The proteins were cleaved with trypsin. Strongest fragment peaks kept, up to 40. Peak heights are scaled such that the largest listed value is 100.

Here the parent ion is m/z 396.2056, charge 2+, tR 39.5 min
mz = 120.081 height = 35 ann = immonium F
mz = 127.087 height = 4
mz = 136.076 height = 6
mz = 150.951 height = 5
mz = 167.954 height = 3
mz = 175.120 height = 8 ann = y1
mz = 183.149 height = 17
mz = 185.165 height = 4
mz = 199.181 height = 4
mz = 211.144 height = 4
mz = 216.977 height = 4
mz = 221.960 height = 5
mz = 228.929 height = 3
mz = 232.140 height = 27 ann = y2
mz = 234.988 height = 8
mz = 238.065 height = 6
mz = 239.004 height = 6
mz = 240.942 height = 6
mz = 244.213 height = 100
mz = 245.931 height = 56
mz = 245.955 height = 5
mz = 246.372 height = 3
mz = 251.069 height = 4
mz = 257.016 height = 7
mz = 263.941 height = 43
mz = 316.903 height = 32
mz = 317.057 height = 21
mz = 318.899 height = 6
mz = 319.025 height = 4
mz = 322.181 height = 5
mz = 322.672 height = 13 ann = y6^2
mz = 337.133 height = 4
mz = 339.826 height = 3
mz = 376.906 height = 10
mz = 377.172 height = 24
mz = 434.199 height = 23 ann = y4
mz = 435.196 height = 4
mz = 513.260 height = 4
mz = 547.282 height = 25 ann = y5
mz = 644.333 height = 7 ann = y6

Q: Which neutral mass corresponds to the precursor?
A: By the relation M = (m/z − 1.00728) × 2, M is 790.397 Da.

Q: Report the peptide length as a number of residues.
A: 7 residues long.

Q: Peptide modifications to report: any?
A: No, none to report.

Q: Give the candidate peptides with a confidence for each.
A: FPLSDGR - secure, 98%

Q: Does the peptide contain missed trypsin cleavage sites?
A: Zero missed sites.

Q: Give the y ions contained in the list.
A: y1, y2, y4, y5 and y6.

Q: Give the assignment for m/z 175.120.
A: The peak at m/z 175.120 belongs to y1, i.e. the last residue (R), charge 1+.